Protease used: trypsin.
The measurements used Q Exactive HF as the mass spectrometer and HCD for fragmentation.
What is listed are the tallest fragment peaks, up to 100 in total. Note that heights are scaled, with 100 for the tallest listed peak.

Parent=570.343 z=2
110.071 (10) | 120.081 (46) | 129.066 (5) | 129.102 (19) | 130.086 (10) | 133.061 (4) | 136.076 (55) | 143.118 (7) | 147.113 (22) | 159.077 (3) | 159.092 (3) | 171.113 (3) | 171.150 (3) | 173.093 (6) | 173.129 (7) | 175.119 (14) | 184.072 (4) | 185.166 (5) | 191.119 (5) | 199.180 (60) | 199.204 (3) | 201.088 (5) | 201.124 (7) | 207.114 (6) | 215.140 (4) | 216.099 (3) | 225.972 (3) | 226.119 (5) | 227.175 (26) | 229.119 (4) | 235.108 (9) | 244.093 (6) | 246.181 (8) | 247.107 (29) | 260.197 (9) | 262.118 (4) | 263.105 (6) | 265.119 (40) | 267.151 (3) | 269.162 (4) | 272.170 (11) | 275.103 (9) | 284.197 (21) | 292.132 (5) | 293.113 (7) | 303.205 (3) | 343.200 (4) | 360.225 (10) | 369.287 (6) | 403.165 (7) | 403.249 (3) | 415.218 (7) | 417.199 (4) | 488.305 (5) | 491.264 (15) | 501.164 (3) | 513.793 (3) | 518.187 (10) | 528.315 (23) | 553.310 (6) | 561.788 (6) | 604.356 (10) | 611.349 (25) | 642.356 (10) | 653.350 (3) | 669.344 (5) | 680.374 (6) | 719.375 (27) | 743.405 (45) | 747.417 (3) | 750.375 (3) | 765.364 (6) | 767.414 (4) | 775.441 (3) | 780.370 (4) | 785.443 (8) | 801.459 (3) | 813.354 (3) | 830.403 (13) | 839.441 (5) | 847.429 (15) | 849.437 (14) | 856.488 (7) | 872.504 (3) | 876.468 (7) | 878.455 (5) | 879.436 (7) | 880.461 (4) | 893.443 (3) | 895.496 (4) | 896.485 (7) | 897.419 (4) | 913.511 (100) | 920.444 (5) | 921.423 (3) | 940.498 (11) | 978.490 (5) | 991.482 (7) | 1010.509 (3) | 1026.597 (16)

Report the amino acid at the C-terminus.
K (lysine).

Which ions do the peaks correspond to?
129.10 -> y1-H2O, 130.09 -> y1-NH3, 147.11 -> y1, 199.18 -> a2, 227.18 -> b2, 246.18 -> y2, 284.20 -> b3, 303.21 -> y3, 528.32 -> y5, 642.36 -> y6, 743.41 -> y7, 856.49 -> y8, 895.50 -> y9-H2O, 896.49 -> y9-NH3, 913.51 -> y9, 1026.60 -> y10

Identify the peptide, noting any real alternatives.
ILGITNPQGVK
Probability correct: 0.99

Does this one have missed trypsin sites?
None present.